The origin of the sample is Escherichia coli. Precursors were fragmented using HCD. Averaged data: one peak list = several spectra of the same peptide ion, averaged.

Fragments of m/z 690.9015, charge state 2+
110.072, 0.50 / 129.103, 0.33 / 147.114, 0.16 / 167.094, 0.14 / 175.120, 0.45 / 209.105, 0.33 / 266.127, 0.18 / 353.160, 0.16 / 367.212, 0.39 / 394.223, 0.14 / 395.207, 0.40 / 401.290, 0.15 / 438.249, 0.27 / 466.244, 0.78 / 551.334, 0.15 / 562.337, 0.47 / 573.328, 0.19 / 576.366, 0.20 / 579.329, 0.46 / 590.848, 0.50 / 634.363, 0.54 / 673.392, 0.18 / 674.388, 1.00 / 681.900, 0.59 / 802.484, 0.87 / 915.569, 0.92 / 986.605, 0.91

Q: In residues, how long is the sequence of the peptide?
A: Its length is 13 residues.

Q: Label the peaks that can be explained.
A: 110.07 immonium H, 175.12 y1, 209.11 int(HA), 266.13 int(GHA), 353.16 int(SGHA), 367.21 a4, 395.21 b4, 401.29 y3, 438.25 a5, 466.24 b5, 551.33 a6, 562.34 y10^2, 579.33 b6, 590.85 y11^2, 634.36 y12^2, 674.39 y6, 681.90 prec-H2O^2, 802.48 y7, 915.57 y8, 986.61 y9

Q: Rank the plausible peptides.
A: LSGHALKGSEIIR (prob. 99%)